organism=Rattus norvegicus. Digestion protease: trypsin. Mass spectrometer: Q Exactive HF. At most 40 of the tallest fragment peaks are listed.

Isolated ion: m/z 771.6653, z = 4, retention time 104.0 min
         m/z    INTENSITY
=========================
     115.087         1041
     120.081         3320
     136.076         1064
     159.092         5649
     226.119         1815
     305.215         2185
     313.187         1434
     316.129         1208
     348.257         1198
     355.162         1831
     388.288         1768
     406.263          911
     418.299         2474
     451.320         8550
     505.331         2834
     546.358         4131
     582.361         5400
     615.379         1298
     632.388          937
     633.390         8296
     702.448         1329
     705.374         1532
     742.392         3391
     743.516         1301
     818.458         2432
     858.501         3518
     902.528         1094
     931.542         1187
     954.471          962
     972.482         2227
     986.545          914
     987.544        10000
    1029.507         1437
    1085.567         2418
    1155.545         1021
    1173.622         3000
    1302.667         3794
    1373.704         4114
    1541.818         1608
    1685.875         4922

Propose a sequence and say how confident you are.
[TMTpro]-IQSPQEWEAIQALTVLETC[Carbamidomethyl]MK[TMTpro], 99%

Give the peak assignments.
* 451.320 = y1
* 582.361 = y2
* 742.392 = y3
* 972.482 = y5
* 1085.567 = y6
* 418.299 = b1
* 546.358 = b2
* 633.390 = b3
* 858.501 = b5
* 987.544 = b6
* 1173.622 = b7
* 1302.667 = b8
* 1373.704 = b9
* 1685.875 = b12
* 954.471 = y5-H2O
* 615.379 = b3-H2O
* 226.119 = PQ internal
* 313.187 = AIQ internal
* 316.129 = EW internal
* 355.162 = PQE internal
* 159.092 = immonium W
* 305.215 = intact tag

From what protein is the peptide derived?
Golgi associated, gamma adaptin ear containing, ARF binding protein 1 (Gga1, A0A8I6GLY6), residues 55 to 75 (not unique: other genes encoding it, 1).

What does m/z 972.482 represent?
The ion y5 accounts for m/z 972.482: the last 5 residues (ETCMK), charge 1+.

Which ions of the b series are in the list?
b1, b2, b3, b5, b6, b7, b8, b9 and b12.

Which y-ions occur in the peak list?
y1, y2, y3, y5 and y6.